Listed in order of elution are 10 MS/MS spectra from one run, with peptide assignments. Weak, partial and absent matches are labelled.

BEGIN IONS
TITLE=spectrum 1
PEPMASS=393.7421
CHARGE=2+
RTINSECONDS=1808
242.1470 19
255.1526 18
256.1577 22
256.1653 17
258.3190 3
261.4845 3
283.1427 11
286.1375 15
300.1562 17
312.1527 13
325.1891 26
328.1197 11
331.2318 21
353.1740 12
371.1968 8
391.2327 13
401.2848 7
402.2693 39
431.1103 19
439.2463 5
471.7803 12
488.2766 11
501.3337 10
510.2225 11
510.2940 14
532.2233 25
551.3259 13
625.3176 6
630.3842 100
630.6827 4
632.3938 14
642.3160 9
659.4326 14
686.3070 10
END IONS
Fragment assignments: y3 331.23, y4 402.27, y5 501.33, y6 630.38, b3 286.14, VAA internal 242.15, AAL internal 256.17, EVA internal 300.16
Likeliest peptide: GVEVAALK
Reliability: high, 98%
Close rivals: none in contention
Protein match: DNA-directed RNA polymerase subunit beta' (rpoC, A5FIJ4)
Precursor neutral mass: 785.470 Da

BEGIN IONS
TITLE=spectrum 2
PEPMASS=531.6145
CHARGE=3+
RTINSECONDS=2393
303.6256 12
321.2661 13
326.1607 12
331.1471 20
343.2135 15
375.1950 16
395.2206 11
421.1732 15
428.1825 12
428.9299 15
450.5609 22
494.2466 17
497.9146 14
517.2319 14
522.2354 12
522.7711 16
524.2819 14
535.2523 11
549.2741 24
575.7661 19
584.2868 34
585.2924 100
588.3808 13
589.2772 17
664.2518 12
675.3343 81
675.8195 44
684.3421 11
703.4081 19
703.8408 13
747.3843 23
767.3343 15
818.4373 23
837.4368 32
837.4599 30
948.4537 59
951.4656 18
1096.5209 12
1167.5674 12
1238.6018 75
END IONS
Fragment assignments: y3 375.20, y6 703.41, y7 818.44, y9 1096.52, y10 1167.57, y10++ 584.29, y11 1238.60, y10-NH3++ 575.77, AADY internal 421.17
Likeliest peptide: LLQAADYDVTKAER
Reliability: fairly high, 90%
Close rivals: none in contention
Protein match: ATP-dependent Clp protease ATP-binding subunit ClpX (clpX, A0A1J7BT48)
Precursor neutral mass: 1591.822 Da

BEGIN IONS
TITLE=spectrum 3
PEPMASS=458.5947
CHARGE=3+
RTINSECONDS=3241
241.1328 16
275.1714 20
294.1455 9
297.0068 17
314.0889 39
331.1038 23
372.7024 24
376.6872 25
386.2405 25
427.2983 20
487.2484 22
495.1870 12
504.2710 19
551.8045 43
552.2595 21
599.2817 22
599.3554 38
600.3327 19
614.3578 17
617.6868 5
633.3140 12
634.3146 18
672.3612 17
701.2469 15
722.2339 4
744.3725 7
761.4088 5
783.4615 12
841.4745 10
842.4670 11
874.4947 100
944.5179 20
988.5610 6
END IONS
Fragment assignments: y3 275.17, y6 504.27, y7 633.31, y8 761.41, y9 874.49, y11++ 551.80, y6-NH3 487.25, y8-NH3 744.37
Likeliest peptide: SAIDILKESAAGAK
Reliability: medium, 65%
Close rivals: SALDILKESAAGAK, very low, 25%
Mass alone cannot separate the I and L versions.
Precursor neutral mass: 1372.762 Da

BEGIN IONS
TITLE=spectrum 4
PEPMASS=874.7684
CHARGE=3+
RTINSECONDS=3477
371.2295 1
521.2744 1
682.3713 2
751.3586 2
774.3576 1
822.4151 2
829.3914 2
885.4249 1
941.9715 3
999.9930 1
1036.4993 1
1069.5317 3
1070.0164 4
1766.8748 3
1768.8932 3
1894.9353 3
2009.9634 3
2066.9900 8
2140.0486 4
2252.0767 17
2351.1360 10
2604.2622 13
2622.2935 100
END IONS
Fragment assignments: y12++ 682.37, y15 1766.87, y17 1894.94, y18 2009.96, y19 2066.99, y20++ 1069.53, y21 2252.08, y22 2351.14, b4 371.23, b18++ 885.42, b19++ 941.97, y4-NH3 521.27, parent 2622.29
Likeliest peptide: ASIVNAGDGAHEHPTQALLDSYSIR
Reliability: fairly high, 90%
Close rivals: none in contention
Protein match: Aspartate carbamoyltransferase catalytic subunit (pyrB, A5FB79)
Precursor neutral mass: 2621.283 Da

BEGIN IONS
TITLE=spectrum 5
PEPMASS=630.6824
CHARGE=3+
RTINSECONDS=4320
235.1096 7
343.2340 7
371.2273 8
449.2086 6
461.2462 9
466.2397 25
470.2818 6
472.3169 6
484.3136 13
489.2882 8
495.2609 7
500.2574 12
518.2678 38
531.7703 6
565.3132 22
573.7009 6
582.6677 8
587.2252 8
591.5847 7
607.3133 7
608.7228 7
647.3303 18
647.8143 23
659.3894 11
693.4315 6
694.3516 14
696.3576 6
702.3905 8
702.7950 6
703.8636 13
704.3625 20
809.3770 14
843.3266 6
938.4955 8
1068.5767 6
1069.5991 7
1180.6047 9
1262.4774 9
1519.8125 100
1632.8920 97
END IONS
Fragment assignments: y4 466.24, y5 565.31, y6 694.35, y7 809.38, y11++ 647.33, y12++ 703.86, y13 1519.81, y14 1632.89, y15+++ 582.67, b4 371.23, b5 484.31, y4-NH3 449.21, b7-H2O 693.43, a4 343.23, YA internal 235.11, y12++ 13C 704.36
Likeliest peptide: SGIIILNLEKDEVYAGR
Reliability: high, 99%
Close rivals: none in contention
Protein match: LPS-assembly protein LptD central domain-containing protein (SAMN05444388_10256, A0A1M5IDV9)
Precursor neutral mass: 1889.025 Da

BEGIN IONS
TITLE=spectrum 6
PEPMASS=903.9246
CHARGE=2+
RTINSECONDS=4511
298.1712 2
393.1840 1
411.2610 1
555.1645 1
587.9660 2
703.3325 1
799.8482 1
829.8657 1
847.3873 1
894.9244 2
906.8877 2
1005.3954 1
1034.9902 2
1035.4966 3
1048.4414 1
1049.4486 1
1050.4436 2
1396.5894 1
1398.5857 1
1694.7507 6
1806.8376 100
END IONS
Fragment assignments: y3 393.18, y5 703.33, y8 1048.44, y11 1396.59, y14++ 847.39, b3 298.17, b4 411.26, parent-H2O++ 894.92, parent 1806.84, y8 13C 1049.45, y8 13C2 1050.44
Likeliest peptide: IPSINSFSEEFYMSR
Reliability: fairly high, 90%
Close rivals: none in contention
Precursor neutral mass: 1805.835 Da

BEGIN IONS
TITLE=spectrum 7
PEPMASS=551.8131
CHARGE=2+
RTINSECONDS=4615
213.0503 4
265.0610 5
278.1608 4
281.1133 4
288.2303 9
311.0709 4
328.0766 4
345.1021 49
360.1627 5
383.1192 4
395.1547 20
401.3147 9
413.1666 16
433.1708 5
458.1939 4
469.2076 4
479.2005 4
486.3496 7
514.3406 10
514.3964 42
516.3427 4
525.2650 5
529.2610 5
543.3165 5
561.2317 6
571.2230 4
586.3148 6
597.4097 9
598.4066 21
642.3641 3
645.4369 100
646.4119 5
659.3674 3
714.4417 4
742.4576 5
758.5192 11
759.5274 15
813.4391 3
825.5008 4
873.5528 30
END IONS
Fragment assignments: y6 645.44, y7 758.52, y8 873.55, b3 345.10, b4 458.19, b2-NH3 213.05, b3-NH3 328.08
Likeliest peptide: DNDLVVKATK
Reliability: fairly high, 90%
Close rivals: none in contention
Protein match: Uncharacterized conserved protein UCP028846 (Fjoh_2716, A5FGD5)
Precursor neutral mass: 1101.612 Da

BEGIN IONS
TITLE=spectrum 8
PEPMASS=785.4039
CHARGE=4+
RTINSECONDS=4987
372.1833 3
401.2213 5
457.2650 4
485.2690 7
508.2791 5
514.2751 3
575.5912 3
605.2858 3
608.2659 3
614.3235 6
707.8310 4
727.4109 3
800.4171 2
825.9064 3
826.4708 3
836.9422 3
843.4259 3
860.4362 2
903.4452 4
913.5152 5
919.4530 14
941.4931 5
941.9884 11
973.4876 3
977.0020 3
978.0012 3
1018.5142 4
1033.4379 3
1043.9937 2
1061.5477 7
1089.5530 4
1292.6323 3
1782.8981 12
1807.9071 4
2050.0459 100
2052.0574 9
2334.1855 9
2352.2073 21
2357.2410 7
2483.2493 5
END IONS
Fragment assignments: y4 508.28, y11 1292.63, y15 1782.90, y16++ 941.49, y17++ 977.00, y18 2050.05, b4 372.18, b5 485.27, b9 919.45, b10 1018.51, b11 1089.55, AVVM internal 401.22
Likeliest peptide: SVGQITAFDVAPAVVMFLGEHKGFEPYTK
Reliability: fairly high, 90%
Close rivals: none in contention
Protein match: Outer membrane protein beta-barrel domain-containing protein (Fjoh_1311, A5FKD0)
Precursor neutral mass: 3137.586 Da

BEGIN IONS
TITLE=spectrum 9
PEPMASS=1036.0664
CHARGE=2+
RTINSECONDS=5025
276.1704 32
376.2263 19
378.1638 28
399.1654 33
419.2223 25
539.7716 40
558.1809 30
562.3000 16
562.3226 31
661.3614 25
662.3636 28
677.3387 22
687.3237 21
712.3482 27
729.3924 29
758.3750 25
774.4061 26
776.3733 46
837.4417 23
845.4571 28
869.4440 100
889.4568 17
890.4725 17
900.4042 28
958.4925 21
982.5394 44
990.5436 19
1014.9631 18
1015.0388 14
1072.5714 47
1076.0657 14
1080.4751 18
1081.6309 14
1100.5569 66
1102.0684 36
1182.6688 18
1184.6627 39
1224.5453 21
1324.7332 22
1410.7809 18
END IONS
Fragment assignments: y7 869.44, y8 982.54, y10 1182.67, y12 1410.78, b4 419.22, b6 661.36, b7 776.37, b8 889.46, b7-H2O 758.38, b11-H2O 1184.66, FTE internal 378.16, PWD internal 399.17
Likeliest peptide: VAFTELDITVLPNPWDLK
Reliability: fairly high, 90%
Close rivals: none in contention
Precursor neutral mass: 2070.118 Da

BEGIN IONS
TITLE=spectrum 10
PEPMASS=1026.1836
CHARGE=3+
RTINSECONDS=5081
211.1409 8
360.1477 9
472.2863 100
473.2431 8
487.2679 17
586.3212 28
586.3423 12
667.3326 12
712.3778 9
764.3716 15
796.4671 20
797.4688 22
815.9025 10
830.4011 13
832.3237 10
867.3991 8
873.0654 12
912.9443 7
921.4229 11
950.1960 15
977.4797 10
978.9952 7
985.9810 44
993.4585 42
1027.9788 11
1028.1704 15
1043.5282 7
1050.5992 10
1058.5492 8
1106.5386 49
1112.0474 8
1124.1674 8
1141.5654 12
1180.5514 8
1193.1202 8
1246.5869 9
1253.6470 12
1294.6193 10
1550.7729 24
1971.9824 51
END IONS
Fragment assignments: y4 472.29, y7 796.47, y11 1253.65, y18++ 985.98, b4 473.24, b5 586.32, b7 830.40, b8 993.46, b9 1106.54, b13 1550.77, y18-NH3++ 977.48
Likeliest peptide: MVELLDEYIPFVTGSEINDDPLNPISR
Reliability: fairly high, 90%
Close rivals: none in contention
Precursor neutral mass: 3075.529 Da

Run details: Species of origin: Flavobacterium johnsoniae. Sample conditions: medium: CYE medium. Cleaved with trypsin. The measurements were made on timsTOF Pro.